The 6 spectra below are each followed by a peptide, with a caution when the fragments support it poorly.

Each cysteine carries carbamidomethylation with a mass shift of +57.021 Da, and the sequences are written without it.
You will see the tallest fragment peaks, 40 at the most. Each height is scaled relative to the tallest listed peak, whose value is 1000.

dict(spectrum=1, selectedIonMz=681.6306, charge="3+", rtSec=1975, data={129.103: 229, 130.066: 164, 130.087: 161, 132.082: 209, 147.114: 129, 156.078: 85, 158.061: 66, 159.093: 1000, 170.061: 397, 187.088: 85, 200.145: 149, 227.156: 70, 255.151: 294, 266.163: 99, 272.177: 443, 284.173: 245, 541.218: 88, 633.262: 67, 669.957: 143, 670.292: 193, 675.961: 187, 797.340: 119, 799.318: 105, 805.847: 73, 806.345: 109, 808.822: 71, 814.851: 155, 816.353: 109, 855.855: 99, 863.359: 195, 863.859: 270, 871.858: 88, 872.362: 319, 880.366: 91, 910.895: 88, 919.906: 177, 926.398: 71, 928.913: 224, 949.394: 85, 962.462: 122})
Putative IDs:
1. WLDSNQLADKEEYEHK and a calcium ion in place of two protons (+37.947 Da), position not fixed by the fragments	40%
Ion assignments: y1-H2O = 129.10, y1-NH3 = 130.09, y1 = 147.11, Imm-W = 159.09, y2-H2O = 266.16, a2 = 272.18, y2 = 284.17, p-NH3 3+ = 675.96, y13-H2O 2+ = 805.85, y13-NH3 2+ = 806.35, y13 2+ = 814.85, y6-H2O = 816.35, y14-H2O 2+ = 863.36, y14-NH3 2+ = 863.86, b14-NH3 2+ = 871.86, y14 2+ = 872.36, b14 2+ = 880.37, y15-H2O 2+ = 919.91, y15 2+ = 928.91, y7 = 962.46

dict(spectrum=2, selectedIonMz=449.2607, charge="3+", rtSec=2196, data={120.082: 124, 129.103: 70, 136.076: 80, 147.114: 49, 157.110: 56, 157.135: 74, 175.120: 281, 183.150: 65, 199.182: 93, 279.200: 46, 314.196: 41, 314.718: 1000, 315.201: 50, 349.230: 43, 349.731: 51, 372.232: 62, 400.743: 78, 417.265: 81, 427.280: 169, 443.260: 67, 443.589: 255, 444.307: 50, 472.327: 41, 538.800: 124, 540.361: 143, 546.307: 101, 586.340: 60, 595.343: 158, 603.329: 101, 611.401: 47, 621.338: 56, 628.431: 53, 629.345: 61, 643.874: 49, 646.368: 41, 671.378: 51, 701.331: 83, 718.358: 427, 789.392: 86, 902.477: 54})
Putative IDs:
1. RLFEGN(+0.98)ALLRR	99%
Ion assignments: Imm-F = 120.08, y1-H2O = 157.11, y1 = 175.12, y4 2+ = 279.20, y2-NH3 = 314.20, y5 2+ = 314.72, y6 2+ = 372.23, y7 2+ = 400.74, b3 = 417.27, y3-NH3 = 427.28, p-H2O 3+ = 443.26, p-NH3 3+ = 443.59, y3 = 444.31, y9 2+ = 538.80, y4-NH3 = 540.36, b4 = 546.31, b10 2+ = 586.34, y10 2+ = 595.34, b5 = 603.33, y5-NH3 = 611.40, y5 = 628.43, b6-NH3 = 701.33, b6 = 718.36, b7 = 789.39, b8 = 902.48

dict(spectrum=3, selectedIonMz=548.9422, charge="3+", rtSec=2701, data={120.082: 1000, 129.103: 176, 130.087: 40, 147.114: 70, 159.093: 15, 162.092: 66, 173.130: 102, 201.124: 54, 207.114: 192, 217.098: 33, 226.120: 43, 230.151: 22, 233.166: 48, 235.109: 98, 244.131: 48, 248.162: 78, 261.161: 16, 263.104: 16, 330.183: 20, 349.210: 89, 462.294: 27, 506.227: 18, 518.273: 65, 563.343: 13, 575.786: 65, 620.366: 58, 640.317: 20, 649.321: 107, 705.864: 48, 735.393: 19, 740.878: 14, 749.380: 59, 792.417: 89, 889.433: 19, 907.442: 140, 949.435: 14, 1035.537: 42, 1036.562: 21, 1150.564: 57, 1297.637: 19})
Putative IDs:
1. FSLFDKDGDGTITTK	99%
Ion assignments: Imm-F = 120.08, y1-H2O = 129.10, y1-NH3 = 130.09, y1 = 147.11, internal-SL-CO = 173.13, internal-SL = 201.12, a2 = 207.11, b2-H2O = 217.10, y2-H2O = 230.15, internal-LF-CO = 233.17, b2 = 235.11, internal-DK = 244.13, y2 = 248.16, internal-LF = 261.16, internal-FD = 263.10, b3-H2O = 330.18, y3 = 349.21, y4 = 462.29, internal-FDKD = 506.23, y10 2+ = 518.27, y5 = 563.34, y11 2+ = 575.79, y6 = 620.37, y12-H2O 2+ = 640.32, y12 2+ = 649.32, y13 2+ = 705.86, y7 = 735.39, y14 2+ = 749.38, y8 = 792.42, y9-H2O = 889.43, y9 = 907.44, y10 = 1035.54, y11 = 1150.56, y12 = 1297.64

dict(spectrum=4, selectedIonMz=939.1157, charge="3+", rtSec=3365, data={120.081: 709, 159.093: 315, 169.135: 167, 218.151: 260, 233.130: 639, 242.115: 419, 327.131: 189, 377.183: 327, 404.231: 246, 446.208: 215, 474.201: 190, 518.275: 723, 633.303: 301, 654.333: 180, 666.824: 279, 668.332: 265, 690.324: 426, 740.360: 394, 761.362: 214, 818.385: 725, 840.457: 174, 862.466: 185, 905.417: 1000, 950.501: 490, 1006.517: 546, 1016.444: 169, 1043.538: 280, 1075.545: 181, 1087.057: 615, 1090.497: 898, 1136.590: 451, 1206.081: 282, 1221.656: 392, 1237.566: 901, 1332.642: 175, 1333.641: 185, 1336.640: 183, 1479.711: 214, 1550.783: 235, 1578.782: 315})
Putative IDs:
1. SGPYGQLFRPDNFVFGQSGAGN(+0.98)NWAK	95%
2. SGPYGQLFRPDNFVFGQSGAGNN(+0.98)WAK	5%
Localization is not certain.
Ion assignments for the leading candidate: Imm-F = 120.08, Imm-W = 159.09, y2 = 218.15, b3 = 242.12, internal-PDN = 327.13, y3 = 404.23, internal-PYGQ = 446.21, internal-PDNF = 474.20, y4 = 518.28, y5 = 633.30, b12 2+ = 666.82, y6 = 690.32, b13 2+ = 740.36, y7 = 761.36, y8 = 818.39, y9 = 905.42, b9 = 1006.52, y10-NH3 = 1016.44, y11 = 1090.50, y22 2+ = 1206.08, y12 = 1237.57, b12 = 1332.64, b12 13C = 1333.64, y13 = 1336.64, b13 = 1479.71, a14 = 1550.78, b14 = 1578.78

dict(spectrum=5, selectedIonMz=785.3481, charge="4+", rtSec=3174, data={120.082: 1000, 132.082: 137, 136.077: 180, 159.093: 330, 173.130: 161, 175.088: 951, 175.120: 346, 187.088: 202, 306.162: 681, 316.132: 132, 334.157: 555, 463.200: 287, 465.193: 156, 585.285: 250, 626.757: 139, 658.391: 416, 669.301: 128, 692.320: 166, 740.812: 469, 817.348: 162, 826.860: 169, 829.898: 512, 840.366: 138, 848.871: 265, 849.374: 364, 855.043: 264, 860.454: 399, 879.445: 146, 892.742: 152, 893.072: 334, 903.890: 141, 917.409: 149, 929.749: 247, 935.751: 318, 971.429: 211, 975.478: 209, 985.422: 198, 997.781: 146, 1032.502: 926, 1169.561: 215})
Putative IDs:
1. FWEIISDEHGIDPTGAYHGDSDLQLER + a calcium ion in place of two protons (+37.947 Da) (site open)	90%
Ion assignments: Imm-F = 120.08, Imm-Y = 136.08, Imm-W = 159.09, y1 = 175.12, a2 = 306.16, internal-WE = 316.13, b2 = 334.16, b3 = 463.20, y10 2+ = 585.29, b10 2+ = 626.76, y5 = 658.39, b12 2+ = 740.81, y22 3+ = 817.35, y15 2+ = 829.90, y23 3+ = 855.04, y7 = 860.45, y24 3+ = 892.74, y24 3+ 13C = 893.07, b16 2+ = 903.89, y25 3+ = 935.75, y8 = 975.48, b17 2+ = 985.42, y26 3+ = 997.78, y9 = 1032.50, y10 = 1169.56

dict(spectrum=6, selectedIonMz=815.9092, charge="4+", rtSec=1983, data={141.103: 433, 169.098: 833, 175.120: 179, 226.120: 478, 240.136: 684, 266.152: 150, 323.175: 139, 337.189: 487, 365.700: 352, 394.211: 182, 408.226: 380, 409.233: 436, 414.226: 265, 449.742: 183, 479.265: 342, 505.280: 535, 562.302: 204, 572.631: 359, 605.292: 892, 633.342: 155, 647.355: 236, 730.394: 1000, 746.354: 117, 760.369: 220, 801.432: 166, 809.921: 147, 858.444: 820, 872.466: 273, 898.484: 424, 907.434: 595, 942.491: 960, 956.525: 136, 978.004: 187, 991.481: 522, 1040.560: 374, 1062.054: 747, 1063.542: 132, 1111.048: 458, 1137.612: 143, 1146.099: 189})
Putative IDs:
1. AAPPAAPAPQPAPAAPAPPQPQPDQRPPS(+79.97)PHR	90%
Ion assignments: internal-AP-CO = 141.10, internal-AP = 169.10, y1 = 175.12, internal-PQ = 226.12, b3 = 240.14, internal-APP = 266.15, internal-PQP = 323.18, b4 = 337.19, internal-PAPQ = 394.21, b5 = 408.23, y3 = 409.23, b6 = 479.27, internal-PPAAPA = 505.28, internal-PAPQPA = 562.30, y15 3+ = 605.29, b8 = 647.36, y12 2+ = 746.35, y14-H3PO4 2+ = 809.92, y15-H3PO4 2+ = 858.44, b10 = 872.47, y15 2+ = 907.43, y17-H3PO4 2+ = 942.49, y8-H3PO4 = 956.53, y18-H3PO4 2+ = 978.00, y17 2+ = 991.48, b12 = 1040.56, y20-H3PO4 2+ = 1062.05, y20 2+ = 1111.05, b13 = 1137.61, y22-H3PO4 2+ = 1146.10

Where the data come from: Species: Trichoplusia ni. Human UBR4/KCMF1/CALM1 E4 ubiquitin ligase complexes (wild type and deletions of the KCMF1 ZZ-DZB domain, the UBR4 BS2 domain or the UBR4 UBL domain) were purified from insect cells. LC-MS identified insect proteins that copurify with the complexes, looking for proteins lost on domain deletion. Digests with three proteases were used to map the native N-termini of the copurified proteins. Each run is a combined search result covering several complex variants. Complexes overexpressed in High Five cells, purified by HisTrap and size-exclusion chromatography; in-solution urea denaturation, DTT/IAA, digestion with trypsin, LysC or AspN (semi-specific N-terminal search); Orbitrap Exploris 480. Sample conditions: strain: High Five cells; material: purified recombinant human UBR4/KCMF1/CALM1 complex with copurified insect proteins; extract: HisTrap affinity and size-exclusion purification. Proteolytic enzyme: trypsin. The fragmentation method was HCD, and the measurements were made on Orbitrap Exploris 480.